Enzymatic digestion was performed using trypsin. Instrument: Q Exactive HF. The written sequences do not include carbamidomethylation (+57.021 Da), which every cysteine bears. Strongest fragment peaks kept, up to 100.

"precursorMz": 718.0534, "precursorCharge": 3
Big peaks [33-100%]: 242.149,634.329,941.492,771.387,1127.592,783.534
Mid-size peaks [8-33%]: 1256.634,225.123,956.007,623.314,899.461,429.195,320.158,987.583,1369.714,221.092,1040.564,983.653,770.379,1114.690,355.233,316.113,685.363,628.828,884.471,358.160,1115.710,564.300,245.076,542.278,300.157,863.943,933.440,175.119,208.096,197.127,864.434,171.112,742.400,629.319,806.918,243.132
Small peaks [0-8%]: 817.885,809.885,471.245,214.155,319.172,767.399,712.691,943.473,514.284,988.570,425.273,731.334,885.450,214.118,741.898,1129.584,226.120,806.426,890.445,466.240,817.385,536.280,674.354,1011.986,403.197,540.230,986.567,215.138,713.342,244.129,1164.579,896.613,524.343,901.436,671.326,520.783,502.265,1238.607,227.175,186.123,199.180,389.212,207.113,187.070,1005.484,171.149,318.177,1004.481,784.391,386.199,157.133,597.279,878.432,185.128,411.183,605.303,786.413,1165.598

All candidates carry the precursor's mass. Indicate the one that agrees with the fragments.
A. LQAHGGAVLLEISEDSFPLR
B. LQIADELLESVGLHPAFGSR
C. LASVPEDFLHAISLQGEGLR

B; LQIADELLESVGLHPAFGSR. Matched fragment ions of the b and y series: 5 for A, 23 for B and 2 for C.

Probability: 0.99
Peak assignments:
y1 175.12
y3 319.17
y4 466.24
y6 634.33
y7 771.39
y7^2 386.20
y8 884.47
y9 941.49
y9^2 471.25
y10 1040.56
y10^2 520.78
y11 1127.59
y11^2 564.30
y12 1256.63
y13 1369.71
y13^2 685.36
y14^2 741.90
y15^2 806.43
y16^2 863.94
y17^2 899.46
y18^2 956.01
b2 242.15
b3 355.23
y17-H2O^2 890.45
b2-NH3 225.12
a2 214.16
internal IA-CO 157.13
internal GL 171.11
internal IA 185.13
internal AD 187.07
internal LL-CO 199.18
internal EL-CO 215.14
internal SVG-H2O 226.12
internal LL 227.18
internal EL 243.13
internal SVG 244.13
internal DE 245.08
internal IAD 300.16
internal ADE 316.11
internal DEL 358.16
internal IADE 429.20
y14^2+i 742.40